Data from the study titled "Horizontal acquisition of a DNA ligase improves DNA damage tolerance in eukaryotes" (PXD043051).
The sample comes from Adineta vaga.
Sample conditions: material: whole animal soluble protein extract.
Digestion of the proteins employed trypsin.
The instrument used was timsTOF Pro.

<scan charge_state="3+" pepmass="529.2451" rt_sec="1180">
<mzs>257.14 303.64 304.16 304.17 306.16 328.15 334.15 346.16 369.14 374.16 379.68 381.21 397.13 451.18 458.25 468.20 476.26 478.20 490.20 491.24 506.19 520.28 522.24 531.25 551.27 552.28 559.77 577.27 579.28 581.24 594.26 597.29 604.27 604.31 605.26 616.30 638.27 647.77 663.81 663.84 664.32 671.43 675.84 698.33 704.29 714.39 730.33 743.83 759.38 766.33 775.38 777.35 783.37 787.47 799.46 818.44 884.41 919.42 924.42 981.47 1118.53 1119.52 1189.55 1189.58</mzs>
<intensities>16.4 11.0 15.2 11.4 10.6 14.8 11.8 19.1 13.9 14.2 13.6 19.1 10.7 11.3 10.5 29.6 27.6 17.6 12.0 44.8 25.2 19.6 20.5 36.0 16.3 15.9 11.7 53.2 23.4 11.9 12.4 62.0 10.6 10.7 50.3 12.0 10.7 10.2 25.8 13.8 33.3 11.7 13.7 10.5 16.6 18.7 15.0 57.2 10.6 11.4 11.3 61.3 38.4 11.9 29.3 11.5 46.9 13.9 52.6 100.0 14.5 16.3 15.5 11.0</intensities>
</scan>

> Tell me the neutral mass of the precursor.
1584.713 Da, which is the difference m/z − 1.00728 multiplied by 3.

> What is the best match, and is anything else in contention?
VC(+57.02)HAHPTWSESFK
Conf.: high
Competing matches: -

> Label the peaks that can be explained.
internal AHP 306.16
internal HAH 346.16
internal C(+57.02)HA 369.14
y3 381.21
b4 468.20
y8++ 491.24
internal C(+57.02)HAH 506.19
y9++ 559.77
a5 577.27
y5-H2O 579.28
b10-H2O++ 594.26
y5 597.29
b5 605.26
y11++ 663.81
y11++ 13C 664.32
y12++ 743.83
y6-NH3 766.33
y6 783.37
y7 884.41
y8 981.47
y9 1118.53
y10 1189.55

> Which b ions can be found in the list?
b4 and b5.